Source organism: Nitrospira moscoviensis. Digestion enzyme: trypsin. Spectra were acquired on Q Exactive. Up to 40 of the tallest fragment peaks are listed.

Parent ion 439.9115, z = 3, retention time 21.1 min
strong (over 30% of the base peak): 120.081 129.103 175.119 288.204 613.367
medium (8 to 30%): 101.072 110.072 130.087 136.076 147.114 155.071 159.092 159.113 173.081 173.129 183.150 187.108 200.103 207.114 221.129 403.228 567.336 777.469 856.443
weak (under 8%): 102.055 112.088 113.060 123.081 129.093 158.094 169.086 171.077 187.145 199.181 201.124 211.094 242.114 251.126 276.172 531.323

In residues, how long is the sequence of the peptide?
The peptide has 11 residues.

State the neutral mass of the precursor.
It is 1316.713 Da, since (m/z − 1.00728) × 3 gives that value.

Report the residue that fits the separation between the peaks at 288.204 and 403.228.
The separation is 115.024, consistent with aspartate (D) at residue mass 115.027.

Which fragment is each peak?
* 101.072 = imm. Q
* 112.088 = imm. R-NH3
* 120.081 = imm. F
* 158.094 = y1-NH3
* 159.113 = a2
* 175.119 = y1
* 187.108 = b2
* 288.204 = y2
* 403.228 = y3
* 613.367 = y5

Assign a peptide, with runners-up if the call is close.
VSFKQDPLDIR (confidence 99%)

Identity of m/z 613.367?
Peak m/z 613.367 -> y5: the last 5 residues (PLDIR), charge 1+.

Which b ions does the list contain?
b2.

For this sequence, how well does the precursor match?
Calc. m/z 439.9102, error +2.9 ppm.

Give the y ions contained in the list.
y1, y2, y3 and y5.